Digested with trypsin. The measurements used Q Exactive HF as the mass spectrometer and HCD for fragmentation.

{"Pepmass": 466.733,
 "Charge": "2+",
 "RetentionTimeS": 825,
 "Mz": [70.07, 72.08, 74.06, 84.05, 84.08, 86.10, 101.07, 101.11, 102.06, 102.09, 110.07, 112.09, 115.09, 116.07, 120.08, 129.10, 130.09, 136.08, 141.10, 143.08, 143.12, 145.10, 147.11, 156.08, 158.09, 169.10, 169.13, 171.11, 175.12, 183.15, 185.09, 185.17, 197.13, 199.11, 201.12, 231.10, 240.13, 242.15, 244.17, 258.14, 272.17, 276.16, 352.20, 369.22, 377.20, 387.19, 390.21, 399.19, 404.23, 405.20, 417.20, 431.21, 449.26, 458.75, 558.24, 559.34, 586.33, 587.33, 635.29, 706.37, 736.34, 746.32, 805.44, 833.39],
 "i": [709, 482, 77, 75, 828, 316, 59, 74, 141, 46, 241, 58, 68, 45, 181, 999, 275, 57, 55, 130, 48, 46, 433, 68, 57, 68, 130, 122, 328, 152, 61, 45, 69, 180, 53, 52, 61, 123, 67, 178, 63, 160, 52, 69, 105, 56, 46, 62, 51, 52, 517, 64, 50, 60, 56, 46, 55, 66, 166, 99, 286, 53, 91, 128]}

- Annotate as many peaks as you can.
  y1 (147.11) | y2 (276.16) | y3 (405.20) | y5 (635.29) | y6 (736.34) | y7 (833.39) | y7^2+ (417.20) | b2 (197.13) | y1-H2O (129.10) | y1-NH3 (130.09) | y2-H2O (258.14) | y3-H2O (387.19) | a2 (169.13) | int. PTTEE (558.24) | immonium P (70.07) | immonium V (72.08) | immonium T (74.06) | immonium E-H2O (84.05) | immonium K-NH3 (84.08) | immonium K (101.11) | immonium E (102.06)

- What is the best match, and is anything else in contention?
  VPTTEEEK (high, 99%)

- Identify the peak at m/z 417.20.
  The peak at m/z 417.20 is y7^2+: the last 7 residues (PTTEEEK), charge 2+.

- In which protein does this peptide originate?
  Geranylgeranyl transferase type-2 subunit alpha (CELE_M57.2, Q9TYY0, Caenorhabditis elegans), residues 7 to 14.